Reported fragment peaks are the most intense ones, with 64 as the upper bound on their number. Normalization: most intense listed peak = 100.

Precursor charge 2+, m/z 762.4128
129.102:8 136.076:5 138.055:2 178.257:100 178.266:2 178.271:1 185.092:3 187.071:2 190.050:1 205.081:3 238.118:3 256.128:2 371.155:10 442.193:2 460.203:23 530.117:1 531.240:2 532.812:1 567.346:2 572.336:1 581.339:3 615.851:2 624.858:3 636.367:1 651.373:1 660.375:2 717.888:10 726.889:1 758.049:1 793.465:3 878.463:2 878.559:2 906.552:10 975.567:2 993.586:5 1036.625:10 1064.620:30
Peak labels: {"y2": 205.081, "y5": 460.203, "y6": 531.240, "b8": 793.465, "b9": 906.552, "b10": 993.586, "b11": 1064.620, "b11++": 532.812, "b12++": 581.339, "b13++": 624.858, "b14++": 660.375, "b15++": 717.888, "y2-H2O": 187.071, "y5-H2O": 442.193, "b10-H2O": 975.567, "b12-H2O++": 572.336, "b13-H2O++": 615.851, "b14-H2O++": 651.373, "a9": 878.559, "a11": 1036.625, "int. PS": 185.092, "int. SAP-H2O": 238.118, "int. SAP": 256.128, "int. PSAD": 371.155}
Peptide call: (-17.03)-QGGAKRVIISAPSADA
ID confidence: 99%
Error: +0.5 ppm; Backbone bonds with an ion: 8 of 15; Source protein: Glyceraldehyde-3-phosphate dehydrogenase (GAPDH, P04406); Residues: 113-128; Species: Homo sapiens; Precursor neutral mass: 1522.811 Da; Stretches of unproven order: Q1-I8

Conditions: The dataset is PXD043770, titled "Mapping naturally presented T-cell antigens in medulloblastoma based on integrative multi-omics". Source organism: Homo sapiens. Conditions of this sample: material: brain tumor tissue; clinical group: medulloblastoma; extract: HLA class II immunoprecipitation (Tü39 and L243). No protease step here; the peptides were measured undigested. The mass spectrometer used was Orbitrap Fusion Lumos, with HCD as the fragmentation method.